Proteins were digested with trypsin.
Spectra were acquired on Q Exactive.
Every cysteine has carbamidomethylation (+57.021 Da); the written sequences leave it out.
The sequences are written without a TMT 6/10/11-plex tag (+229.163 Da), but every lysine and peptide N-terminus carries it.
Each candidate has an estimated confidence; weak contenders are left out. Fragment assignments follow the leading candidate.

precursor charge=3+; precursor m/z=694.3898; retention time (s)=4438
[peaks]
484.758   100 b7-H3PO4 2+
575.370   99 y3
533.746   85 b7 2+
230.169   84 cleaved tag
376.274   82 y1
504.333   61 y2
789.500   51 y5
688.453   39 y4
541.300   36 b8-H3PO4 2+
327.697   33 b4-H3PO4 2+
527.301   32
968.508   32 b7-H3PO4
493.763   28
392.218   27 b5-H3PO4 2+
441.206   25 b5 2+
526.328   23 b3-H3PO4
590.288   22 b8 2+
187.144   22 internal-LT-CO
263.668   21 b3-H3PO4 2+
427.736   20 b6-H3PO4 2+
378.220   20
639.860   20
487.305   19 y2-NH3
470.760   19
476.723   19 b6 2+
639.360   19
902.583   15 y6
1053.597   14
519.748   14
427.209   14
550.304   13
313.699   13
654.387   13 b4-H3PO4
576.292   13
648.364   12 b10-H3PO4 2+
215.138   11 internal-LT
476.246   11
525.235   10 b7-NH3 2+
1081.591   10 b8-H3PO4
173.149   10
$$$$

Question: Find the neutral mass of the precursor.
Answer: Applying (m/z − 1.00728) × 3 yields 2080.148 Da.

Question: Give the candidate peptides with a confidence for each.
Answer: {"RAS(ph)QEANLLTLAQK": "almost certain, 99%"}

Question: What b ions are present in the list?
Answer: b5, b6, b7 and b8.

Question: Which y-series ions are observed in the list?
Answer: y1, y2, y3, y4, y5 and y6.